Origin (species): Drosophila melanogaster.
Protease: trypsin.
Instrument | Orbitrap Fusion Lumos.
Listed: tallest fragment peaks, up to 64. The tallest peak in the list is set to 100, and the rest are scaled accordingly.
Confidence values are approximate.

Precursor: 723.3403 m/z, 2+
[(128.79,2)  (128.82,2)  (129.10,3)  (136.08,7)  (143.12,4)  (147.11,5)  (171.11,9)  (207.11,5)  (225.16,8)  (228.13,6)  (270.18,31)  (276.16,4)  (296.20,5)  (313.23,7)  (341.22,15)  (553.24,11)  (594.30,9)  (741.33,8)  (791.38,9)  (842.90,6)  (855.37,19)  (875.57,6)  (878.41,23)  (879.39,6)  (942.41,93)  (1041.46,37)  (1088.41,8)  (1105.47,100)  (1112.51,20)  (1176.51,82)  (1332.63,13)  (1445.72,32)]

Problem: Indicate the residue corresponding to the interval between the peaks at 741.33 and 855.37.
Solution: Peak-to-peak difference 114.04; matches asparagine (N), residue mass 114.04.

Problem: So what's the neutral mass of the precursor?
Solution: The value is 1444.666 Da, the product of (m/z − 1.00728) and 2.

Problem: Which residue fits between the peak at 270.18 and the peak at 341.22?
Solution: The residue matching the gap of 71.04 is alanine (A), residue mass 71.04.

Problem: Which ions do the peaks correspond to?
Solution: 136.08 [imm. Y], 143.12 [a2], 147.11 [y1], 171.11 [b2], 228.13 [internal GVA], 270.18 [b3], 276.16 [y2], 313.23 [a4], 341.22 [b4], 553.24 [y9++], 594.30 [y5], 741.33 [y6], 791.38 [y7-CH4SO], 855.37 [y7], 878.41 [y8-CH4SO], 942.41 [y8], 1105.47 [y9], 1112.51 [y10-CH4SO], 1176.51 [y10]

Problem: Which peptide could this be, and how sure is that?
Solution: {"LGVAYSNM[Oxidation]GNFEK": "almost certain"}

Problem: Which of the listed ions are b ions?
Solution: b2, b3 and b4.

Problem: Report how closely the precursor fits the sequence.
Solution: The m/z should be 723.3401 in theory, so the error is +0.3 ppm.

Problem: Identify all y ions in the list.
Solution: y1, y2, y5, y6, y7, y8, y9 and y10.